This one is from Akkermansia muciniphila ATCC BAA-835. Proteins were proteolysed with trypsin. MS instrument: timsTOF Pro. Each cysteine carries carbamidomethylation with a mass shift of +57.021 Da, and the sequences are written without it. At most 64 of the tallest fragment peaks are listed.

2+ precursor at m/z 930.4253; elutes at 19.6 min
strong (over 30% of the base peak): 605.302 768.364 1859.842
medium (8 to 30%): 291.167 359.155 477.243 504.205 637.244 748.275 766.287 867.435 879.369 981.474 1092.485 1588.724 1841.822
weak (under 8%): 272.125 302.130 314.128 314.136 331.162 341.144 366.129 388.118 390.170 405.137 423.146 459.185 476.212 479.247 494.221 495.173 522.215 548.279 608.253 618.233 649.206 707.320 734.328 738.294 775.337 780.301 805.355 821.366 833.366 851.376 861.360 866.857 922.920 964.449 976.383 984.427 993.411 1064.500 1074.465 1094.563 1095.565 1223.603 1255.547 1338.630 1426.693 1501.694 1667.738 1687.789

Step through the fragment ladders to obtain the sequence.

The precursor m/z of 930.4253 at charge 2+ translates to a neutral mass of 1858.836 Da.

Here is the y series, read from the C-terminus and starting from water plus a proton (19.018):
y 291.167: +272.149 = residues not identified by this step
y 477.243: +186.076 = W
y 548.279: +71.036 = A
y 605.302: +57.023 = G
y 768.364: +163.062 = Y
y 867.435: +99.071 = V
y 981.474: +114.039 = N
y 1094.563: +113.089 = L/I
y 1223.603: +129.040 = E
y 1338.630: +115.027 = D
y 1501.694: +163.064 = Y
y 1588.724: +87.030 = S
y 1687.789: +99.065 = V
Difference between MH+ and the last y ion: 172.05 = perhaps D + G (order unknown)

Here is the b series, read from the N-terminus and starting from a proton (1.007):
b 272.125: +271.118 = perhaps D + R (order unknown)
b 359.155: +87.030 = S
b 522.215: +163.060 = Y
b 637.244: +115.029 = D
b 766.287: +129.043 = E
b 879.369: +113.082 = L/I
b 993.411: +114.042 = N
b 1092.485: +99.074 = V
b 1255.547: +163.062 = Y

What the steps support is [172.05 Da]VSYDELNVYGAW[272.149 Da]; they leave the rest open. Each L may be isoleucine.

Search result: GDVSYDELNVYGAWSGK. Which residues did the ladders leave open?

172.05 = GD (calculated 172.048)
272.149 = SGK (calculated 272.148)
Total: 1858.837 Da calculated, 1858.836 Da from the precursor.

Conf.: very strong
Assigned peaks: 272.125 b3, 291.167 y3, 331.162 a4, 341.144 b4-H2O, 359.155 b4, 366.129 SYD internal, 477.243 y4, 494.221 a5, 495.173 SYDE internal, 504.205 b5-H2O, 522.215 b5, 548.279 y5, 605.302 y6, 637.244 b6, 738.294 a7, 748.275 b7-H2O, 766.287 b7, 768.364 y7, 851.376 a8, 861.360 b8-H2O, 867.435 y8, 879.369 b8, 964.449 y9-NH3, 976.383 b9-NH3, 981.474 y9, 993.411 b9, 1074.465 b10-H2O, 1092.485 b10, 1094.563 y10, 1095.565 y10 isotope, 1223.603 y11, 1255.547 b11, 1338.630 y12, 1501.694 y13, 1588.724 y14, 1687.789 y15, 1859.842 precursor